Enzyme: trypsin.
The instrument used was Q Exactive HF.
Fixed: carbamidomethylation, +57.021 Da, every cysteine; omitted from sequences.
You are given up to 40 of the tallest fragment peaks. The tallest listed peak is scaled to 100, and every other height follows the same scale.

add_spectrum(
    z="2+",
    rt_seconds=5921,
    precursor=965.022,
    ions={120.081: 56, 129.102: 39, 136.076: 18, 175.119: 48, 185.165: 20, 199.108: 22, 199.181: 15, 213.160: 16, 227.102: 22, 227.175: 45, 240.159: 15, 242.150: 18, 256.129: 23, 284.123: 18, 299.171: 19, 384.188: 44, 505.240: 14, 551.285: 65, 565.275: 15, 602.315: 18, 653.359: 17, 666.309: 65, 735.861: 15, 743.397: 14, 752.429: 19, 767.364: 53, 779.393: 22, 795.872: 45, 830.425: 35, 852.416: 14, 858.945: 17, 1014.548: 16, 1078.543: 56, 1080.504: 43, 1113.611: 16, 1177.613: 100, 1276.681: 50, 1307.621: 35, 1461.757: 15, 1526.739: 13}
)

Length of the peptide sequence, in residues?
It has 19 residues.

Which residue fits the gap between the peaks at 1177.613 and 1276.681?
The spacing of 99.068 matches valine (V), whose residue mass is 99.068.

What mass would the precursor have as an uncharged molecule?
Multiplying (m/z − 1.00728) by 2 gives a neutral mass of 1928.029 Da.

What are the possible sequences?
LVGPTGQVVLADIN(+0.98)GSM(+15.99)LK
Posterior probability: 99%

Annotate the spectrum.
y5	551.285
y6	666.309
y7	779.393
y10	1078.543
y11	1177.613
y12	1276.681
y14	1461.757
y16^2	830.425
y17^2	858.945
b2	213.160
b7	653.359
b8	752.429
y1-18	129.102
y6-64	602.315
y10-64	1014.548
y11-64	1113.611
a2	185.165
internal PT	199.108
internal GPT	256.129
internal PTGQ	384.188